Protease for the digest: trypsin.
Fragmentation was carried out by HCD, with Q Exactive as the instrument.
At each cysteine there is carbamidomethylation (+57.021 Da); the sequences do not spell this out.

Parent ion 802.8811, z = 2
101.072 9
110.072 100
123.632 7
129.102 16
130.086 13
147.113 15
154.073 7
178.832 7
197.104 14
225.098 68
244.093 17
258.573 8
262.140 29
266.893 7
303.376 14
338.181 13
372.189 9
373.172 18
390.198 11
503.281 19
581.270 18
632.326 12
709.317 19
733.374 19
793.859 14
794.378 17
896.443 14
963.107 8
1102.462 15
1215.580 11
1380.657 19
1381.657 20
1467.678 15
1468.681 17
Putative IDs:
#1 HSIQDQYTELQDK: 99%
Mods: none | Theoretical neutral mass: 1603.7478 Da | Share of listed intensity explained: 88% | Bonds covered: 11 of 12 | Precursor neutral mass: 1603.748 Da | Order not fixed by the main ion series: Q4-D5
Peak identities:
  110.07 imm(H)
  225.10 b2
  262.14 y2
  1381.66 y11 M+1
  709.32 b6
  733.37 y6
  1380.66 y11
  503.28 y4
  581.27 b5
  373.17 y3-NH3
  1468.68 y12 M+1
  794.38 p-NH3^2
  244.09 int QD
  129.10 y1-H2O
  147.11 y1
  1102.46 b9
  1467.68 y12
  197.10 a2
  896.44 y7
  130.09 y1-NH3
  338.18 b3
  632.33 y5
  390.20 y3
  1215.58 b10
  101.07 imm(Q)
  372.19 y3-H2O